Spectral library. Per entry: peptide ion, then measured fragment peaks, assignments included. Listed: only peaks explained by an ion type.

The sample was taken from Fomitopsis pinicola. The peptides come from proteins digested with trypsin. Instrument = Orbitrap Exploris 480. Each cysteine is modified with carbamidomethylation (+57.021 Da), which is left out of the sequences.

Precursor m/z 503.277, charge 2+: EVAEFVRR
120.080 12 imm F
129.113 6 imm R
158.093 7 y(1)-NH3
175.119 76 y(1)
176.120 4 y(1) isotope
201.123 100 a(2)
211.108 12 b(2)-H2O
229.118 30 b(2)
282.143 12 b(3)-H2O
289.181 31 y(4)++
300.155 9 b(3)
314.191 6 y(2)-NH3
331.220 5 y(2)
353.704 7 y(5)++
389.220 38 y(6)++
411.187 6 b(4)-H2O
413.262 9 y(3)-NH3
438.756 41 y(7)++
494.271 59 p-H2O++
532.284 5 internal EFVR
560.331 29 y(4)-NH3
577.358 9 y(4)
689.375 22 y(5)-NH3
706.395 8 y(5)
760.409 49 y(6)-NH3
777.438 22 y(6)
831.438 16 b(7)
Confidence: 0.99

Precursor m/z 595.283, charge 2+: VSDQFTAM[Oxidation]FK
120.082 21 imm F
129.102 65 y(1)-H2O
130.086 49 y(1)-NH3
147.113 68 y(1)
159.113 100 a(2)
169.098 19 b(2)-H2O
187.108 70 b(2)
284.124 17 b(3)-H2O
294.182 26 y(2)
302.135 18 b(3)
331.125 28 internal SDQ
377.218 24 y(3)-CH4SO
435.712 21 y(7)-H2O++
441.218 31 y(3)
512.257 56 y(4)
549.303 38 y(5)-CH4SO
613.304 86 y(5)
760.367 75 y(6)
824.429 20 y(7)-CH4SO
871.404 36 y(7)-NH3
939.461 36 y(8)-CH4SO
1003.464 21 y(8)
1026.494 45 y(9)-CH4SO
1090.485 44 y(9)
Confidence: 0.99

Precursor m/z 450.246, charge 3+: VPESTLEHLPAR
158.092 3 y(1)-NH3
169.097 3 internal PA
169.134 11 a(2)
175.119 29 y(1)
187.145 2 internal TL-CO
189.087 4 internal ST
197.129 7 b(2)
199.073 3 internal ES-H2O
199.108 36 internal PE-CO
215.140 3 internal TL
217.083 2 internal ES
223.156 6 internal HL-CO
227.102 29 internal PE
243.132 3 internal LE
246.156 3 y(2)
251.148 5 internal HL
267.109 3 internal EH
296.124 2 internal PES-H2O
297.179 14 y(5)++
300.120 5 internal EST-H2O
314.135 8 internal PES
318.128 3 internal EST
326.182 7 y(3)-NH3
343.209 100 y(3)
361.702 5 y(6)++
380.196 2 internal LEH
385.207 3 a(4)
413.206 3 b(4)
415.182 4 internal PEST
417.222 45 y(11)+++
418.242 7 y(7)++
456.291 41 y(4)
468.767 5 y(8)++
503.277 4 y(9)-H2O++
512.282 33 y(9)++
528.265 4 internal PESTL
567.799 18 y(10)-H2O++
568.290 14 y(10)-NH3++
576.804 33 y(10)++
593.352 44 y(5)
625.336 12 y(11)++
657.309 16 internal PESTLE
722.396 28 y(6)
835.481 14 y(7)
936.532 8 y(8)
1023.557 19 y(9)
1152.596 7 y(10)
Confidence: 0.99